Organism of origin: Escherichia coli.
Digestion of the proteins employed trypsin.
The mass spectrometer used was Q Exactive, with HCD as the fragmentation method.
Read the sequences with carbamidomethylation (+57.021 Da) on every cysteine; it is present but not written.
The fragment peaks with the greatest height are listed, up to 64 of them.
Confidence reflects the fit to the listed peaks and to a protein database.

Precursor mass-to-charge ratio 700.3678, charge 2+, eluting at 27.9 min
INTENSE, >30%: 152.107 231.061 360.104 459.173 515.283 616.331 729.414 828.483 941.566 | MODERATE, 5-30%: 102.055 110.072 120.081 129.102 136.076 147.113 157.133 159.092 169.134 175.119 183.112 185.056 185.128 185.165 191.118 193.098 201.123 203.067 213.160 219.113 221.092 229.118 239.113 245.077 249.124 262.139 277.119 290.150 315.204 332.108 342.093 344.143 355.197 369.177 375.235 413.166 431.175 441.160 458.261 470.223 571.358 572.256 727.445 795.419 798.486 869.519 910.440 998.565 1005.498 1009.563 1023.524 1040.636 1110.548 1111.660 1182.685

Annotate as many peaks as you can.
147.11 (y1); 262.14 (y2); 458.26 (y3); 515.28 (y4); 616.33 (y5); 729.41 (y6); 828.48 (y7); 941.57 (y8); 1040.64 (y9); 231.06 (b2); 360.10 (b3); 459.17 (b4); 572.26 (b5); 129.10 (y1-H2O); 342.09 (b3-H2O); 441.16 (b4-H2O); 203.07 (a2); 332.11 (a3); 431.18 (a4); 185.17 (VI-CO internal); 201.12 (EV-CO internal); 213.16 (VI internal); 229.12 (EV internal); 245.08 (DE internal); 344.14 (DEV internal); 355.20 (TGK(+68.03) internal); 369.18 (GK(+68.03)D internal); 470.22 (TGK(+68.03)D internal); 102.06 (E immonium)

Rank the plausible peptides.
#1 DDEVIVLTGK(+68.03)DK (99%)

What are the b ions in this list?
b2, b3, b4 and b5.